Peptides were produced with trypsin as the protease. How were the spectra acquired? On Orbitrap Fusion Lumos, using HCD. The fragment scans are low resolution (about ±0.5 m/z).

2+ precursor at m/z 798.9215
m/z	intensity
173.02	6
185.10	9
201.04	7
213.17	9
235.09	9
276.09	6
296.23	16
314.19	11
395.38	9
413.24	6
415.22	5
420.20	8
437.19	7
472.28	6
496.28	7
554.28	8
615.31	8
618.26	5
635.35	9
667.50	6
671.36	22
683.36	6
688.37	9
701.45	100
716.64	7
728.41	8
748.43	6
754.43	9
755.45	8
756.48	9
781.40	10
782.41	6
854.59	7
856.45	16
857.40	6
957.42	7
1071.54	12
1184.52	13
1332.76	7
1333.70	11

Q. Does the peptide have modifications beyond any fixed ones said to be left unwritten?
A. Modifications to report: none.

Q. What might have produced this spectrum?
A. {"VLTVLNTPAHNPTGY": 0.99}

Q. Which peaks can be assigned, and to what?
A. 437.19 is y4 | 688.37 is y6 | 856.45 is y8 | 957.42 is y9 | 1071.54 is y10 | 1184.52 is y11 | 213.17 is b2 | 314.19 is b3 | 413.24 is b4 | 296.23 is b3-H2O | 395.38 is b4-H2O | 185.10 is a2 | 857.40 is y8 iso1

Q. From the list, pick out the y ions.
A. y4, y6, y8, y9, y10 and y11.

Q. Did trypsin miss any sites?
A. No, none.

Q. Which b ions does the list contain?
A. b2, b3 and b4.

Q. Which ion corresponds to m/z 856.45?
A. The ion y8 accounts for m/z 856.45: the last 8 residues (PAHNPTGY), charge 1+.